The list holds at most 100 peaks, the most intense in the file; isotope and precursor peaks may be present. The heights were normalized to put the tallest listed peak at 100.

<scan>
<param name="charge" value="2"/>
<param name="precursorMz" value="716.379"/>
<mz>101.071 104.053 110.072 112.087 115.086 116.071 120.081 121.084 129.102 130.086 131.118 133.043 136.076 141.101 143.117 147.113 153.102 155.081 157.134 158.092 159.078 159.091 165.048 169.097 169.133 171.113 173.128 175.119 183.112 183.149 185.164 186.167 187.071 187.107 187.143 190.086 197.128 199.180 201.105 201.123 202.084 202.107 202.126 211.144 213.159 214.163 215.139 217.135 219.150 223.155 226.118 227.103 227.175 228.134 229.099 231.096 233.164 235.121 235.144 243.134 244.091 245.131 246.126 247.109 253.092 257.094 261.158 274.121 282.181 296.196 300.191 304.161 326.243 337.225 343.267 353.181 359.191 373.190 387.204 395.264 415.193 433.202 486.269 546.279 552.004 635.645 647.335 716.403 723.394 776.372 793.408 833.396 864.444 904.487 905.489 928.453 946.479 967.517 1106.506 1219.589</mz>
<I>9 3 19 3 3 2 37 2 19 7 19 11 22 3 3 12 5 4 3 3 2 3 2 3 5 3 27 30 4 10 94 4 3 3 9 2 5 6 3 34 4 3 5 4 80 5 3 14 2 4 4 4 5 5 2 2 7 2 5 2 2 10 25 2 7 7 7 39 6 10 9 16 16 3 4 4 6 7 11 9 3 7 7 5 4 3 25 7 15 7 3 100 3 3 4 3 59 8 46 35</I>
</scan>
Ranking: {"VILC[+57.0215]IGETLEER": "confident, 99%"}
PTMs: carbamidomethylation on C4; Elemental formula: C61H106N16O21S; Calculated mass: 1430.7439 Da; Intensity explained: 58%; Backbone bonds with an ion: 10 of 11; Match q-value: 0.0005; Protein: Triosephosphate isomerase (DASC09_015520, A0AAV5QHG6); Observed mass: 1430.743 Da
Identified fragments:
ion	m/z
immonium R-NH3	112.087
immonium C(cam)	133.043
internal IG-CO	143.117
y1-NH3	158.092
internal IG	171.113
y1	175.119
a2	185.164
a2 isotope	186.167
internal GE	187.071
internal TL-CO	187.143
internal TL-H2O	197.128
internal IL-CO	199.180
b2	213.159
b2 isotope	214.163
internal TL	215.139
internal IL	227.175
internal ET	231.096
internal LE	243.134
internal LC[+57.0215]-CO	246.126
internal LC[+57.0215]	274.121
y2	304.161
b3	326.243
internal ILC[+57.0215]	387.204
y3-H2O	415.193
y3	433.202
b4	486.269
y4	546.279
y5	647.335
y6	776.372
y7	833.396
y8-H2O	928.453
y8	946.479
y9	1106.506
y10	1219.589

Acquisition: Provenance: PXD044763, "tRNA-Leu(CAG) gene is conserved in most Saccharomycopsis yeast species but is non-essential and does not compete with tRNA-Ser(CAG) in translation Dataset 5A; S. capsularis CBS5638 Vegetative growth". The specimen is from Saccharomycopsis capsularis. Sample conditions: strain: CBS5638; material: cells; time: 3 days (vegetative growth); medium: YPD agar. The proteins had been digested by trypsin. Instrument used: Q Exactive. Fragments with a clear isotope pattern were recalculated as singly charged ions.